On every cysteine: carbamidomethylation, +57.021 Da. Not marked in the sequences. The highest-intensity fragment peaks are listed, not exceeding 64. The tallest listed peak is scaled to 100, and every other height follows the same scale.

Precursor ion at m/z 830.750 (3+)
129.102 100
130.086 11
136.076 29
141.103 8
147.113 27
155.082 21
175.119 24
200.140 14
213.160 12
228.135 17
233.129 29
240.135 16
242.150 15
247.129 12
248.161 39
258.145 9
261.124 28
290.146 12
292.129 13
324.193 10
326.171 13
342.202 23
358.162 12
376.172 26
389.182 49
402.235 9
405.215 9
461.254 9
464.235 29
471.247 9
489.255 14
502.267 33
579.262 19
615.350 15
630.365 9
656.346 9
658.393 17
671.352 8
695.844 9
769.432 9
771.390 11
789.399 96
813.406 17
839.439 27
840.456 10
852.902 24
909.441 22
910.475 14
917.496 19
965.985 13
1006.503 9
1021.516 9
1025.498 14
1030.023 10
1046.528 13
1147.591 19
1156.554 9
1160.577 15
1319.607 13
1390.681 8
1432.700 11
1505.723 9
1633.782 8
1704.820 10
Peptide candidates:
1) (+43.01)-KPYQLIAQDNETEKPIDSETK | almost certain
PTMs: carbamylation on the N-terminus; Calculated monoisotopic mass: 2489.2286 Da; Intensity explained: 57%; From protein: Excitatory amino acid transporter 1 (SLC1A3, P43003); Taxon: Homo sapiens; Precursor neutral mass: 2489.228 Da
Annotation:
y1-H2O 129.102
y1-NH3 130.086
imm(Y) 136.076
y1 147.113
y2 248.161
int(PID) 326.171
int(PYQ) 389.182
int(YQL) 405.215
y4 464.235
int(PYQL) 502.267
y5 579.262
int(PYQLI) 615.350
b5-NH3 656.346
y12^2 695.844
b6-NH3 769.432
y7-H2O 771.390
y7 789.399
b7-NH3 840.456
y15^2 852.902
y16^2 909.441
y8 917.496
y17^2 965.985
y18-NH3^2 1021.516
y18^2 1030.023
y9 1046.528
y10 1147.591
y12 1390.681
y13 1505.723
y14 1633.782
y15 1704.820

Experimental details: Source organism: Homo sapiens. The sample: clinical group: histologically normal; time: adult; material: frontal cortex; extract: basic reversed-phase peptide fractionation; method: basic reversed-phase fractionation, LTQ Orbitrap Elite; fraction: 02. Digested with trypsin. MS2 fragmentation method: HCD.